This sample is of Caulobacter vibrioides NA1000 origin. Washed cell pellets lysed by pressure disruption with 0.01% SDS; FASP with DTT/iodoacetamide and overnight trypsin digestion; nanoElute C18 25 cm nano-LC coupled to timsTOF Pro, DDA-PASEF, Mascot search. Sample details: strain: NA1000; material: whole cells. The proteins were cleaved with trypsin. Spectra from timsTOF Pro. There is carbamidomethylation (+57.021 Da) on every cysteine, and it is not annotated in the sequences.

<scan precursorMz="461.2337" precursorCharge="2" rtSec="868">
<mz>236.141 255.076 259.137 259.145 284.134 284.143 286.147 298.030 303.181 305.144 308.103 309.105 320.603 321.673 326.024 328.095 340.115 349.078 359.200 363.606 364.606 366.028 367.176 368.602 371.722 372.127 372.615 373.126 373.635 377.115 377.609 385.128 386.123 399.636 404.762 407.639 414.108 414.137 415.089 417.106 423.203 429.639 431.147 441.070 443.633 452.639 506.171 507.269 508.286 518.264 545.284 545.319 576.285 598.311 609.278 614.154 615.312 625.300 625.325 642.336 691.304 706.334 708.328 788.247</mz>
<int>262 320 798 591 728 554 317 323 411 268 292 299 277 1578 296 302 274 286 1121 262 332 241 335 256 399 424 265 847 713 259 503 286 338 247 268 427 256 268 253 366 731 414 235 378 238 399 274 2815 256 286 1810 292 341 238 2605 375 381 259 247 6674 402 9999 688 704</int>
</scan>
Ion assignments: y(3) (423.203), y(4) (609.278), y(4)²⁺ (305.144), y(5) (706.334), y(2)-NH3 (259.137), y(4)-CH4SO (545.284), y(5)-CH4SO (642.336)
Suggested sequence: SKPWM[+15.9949]TR (moderate)